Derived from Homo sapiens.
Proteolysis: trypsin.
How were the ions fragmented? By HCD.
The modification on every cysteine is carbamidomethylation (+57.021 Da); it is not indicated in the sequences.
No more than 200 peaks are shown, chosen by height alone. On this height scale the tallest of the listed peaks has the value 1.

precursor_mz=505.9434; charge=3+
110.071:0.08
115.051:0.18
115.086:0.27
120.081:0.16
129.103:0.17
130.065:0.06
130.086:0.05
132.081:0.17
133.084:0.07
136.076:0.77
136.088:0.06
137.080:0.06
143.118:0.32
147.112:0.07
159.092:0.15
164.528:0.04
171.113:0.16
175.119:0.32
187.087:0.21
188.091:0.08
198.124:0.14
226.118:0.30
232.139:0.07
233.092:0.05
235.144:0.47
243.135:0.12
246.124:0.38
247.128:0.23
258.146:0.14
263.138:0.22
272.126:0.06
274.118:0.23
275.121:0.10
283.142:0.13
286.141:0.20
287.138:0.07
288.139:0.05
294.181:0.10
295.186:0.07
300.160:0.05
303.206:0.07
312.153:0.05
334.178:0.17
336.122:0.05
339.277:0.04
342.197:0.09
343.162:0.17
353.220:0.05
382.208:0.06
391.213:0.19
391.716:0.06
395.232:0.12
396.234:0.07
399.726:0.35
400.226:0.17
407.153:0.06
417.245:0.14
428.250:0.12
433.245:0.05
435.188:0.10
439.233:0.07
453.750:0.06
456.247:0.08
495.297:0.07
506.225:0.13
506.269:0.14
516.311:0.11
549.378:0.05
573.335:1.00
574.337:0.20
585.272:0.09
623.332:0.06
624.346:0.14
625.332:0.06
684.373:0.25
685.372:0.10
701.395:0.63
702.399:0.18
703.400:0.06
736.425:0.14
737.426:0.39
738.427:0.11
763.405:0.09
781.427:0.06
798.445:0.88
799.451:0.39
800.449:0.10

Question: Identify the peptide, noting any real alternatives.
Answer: YVAVDGIPQGVLER - confident

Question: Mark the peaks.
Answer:
- immonium Y, 136.08
- immonium Y isotope, 137.08
- int VA-CO, 143.12
- int VA, 171.11
- y1, 175.12
- int PQ-CO, 198.12
- int PQ, 226.12
- a2, 235.14
- int LE, 243.14
- b2, 263.14
- int VDG, 272.13
- int PQG, 283.14
- int AVD, 286.14
- y2-NH3, 287.14
- b3, 334.18
- y6-H2O 2+, 342.20
- int AVDG, 343.16
- int PQGV, 382.21
- y7-NH3 2+, 391.21
- y7-NH3 2+ isotope, 391.72
- y7 2+, 399.73
- y7 2+ isotope, 400.23
- y3, 417.25
- b4, 433.25
- y4, 516.31
- y5, 573.34
- y5 isotope, 574.34
- y6-NH3, 684.37
- y6-NH3 isotope, 685.37
- y6, 701.40
- y6 isotope, 702.40
- y6 2nd isotope, 703.40
- y7, 798.45
- y7 isotope, 799.45
- y7 2nd isotope, 800.45

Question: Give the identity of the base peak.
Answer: For m/z 573.335, the assignment is y5: the last 5 residues (GVLER), charge 1+.